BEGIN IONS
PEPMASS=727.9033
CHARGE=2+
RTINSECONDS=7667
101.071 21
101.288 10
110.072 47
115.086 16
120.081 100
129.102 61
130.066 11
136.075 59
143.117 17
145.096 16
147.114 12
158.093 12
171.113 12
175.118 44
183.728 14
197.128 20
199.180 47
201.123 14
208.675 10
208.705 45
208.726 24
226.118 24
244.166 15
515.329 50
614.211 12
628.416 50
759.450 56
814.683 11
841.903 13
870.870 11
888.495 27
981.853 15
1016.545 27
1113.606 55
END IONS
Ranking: {"LLDPQEMLGLLGR": 0.99}
Formula: C64H111N17O19S | Calculated monoisotopic mass: 1453.7963 Da | Precursor error: -2.9 ppm | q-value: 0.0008 | From protein: NADPH:adrenodoxin oxidoreductase, mitochondrial (FDXR, A0ABI8AL56) | Organism: Felis catus | Precursor neutral mass: 1453.792 Da | Residues whose order the peaks leave open: L1-D3, G9-G12
Fragment annotation: 175.118 y1 | 515.329 y5 | 628.416 y6 | 759.450 y7 | 888.495 y8 | 1016.545 y9 | 1113.606 y10 | 158.093 y1-NH3 | 199.180 a2 | 101.071 Imm-Q

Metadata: The material is from Felis catus. Experimental condition: material: brain tissue; health: healthy. Protease used: trypsin. The fragmentation method was HCD, and the measurements were made on Q Exactive HF.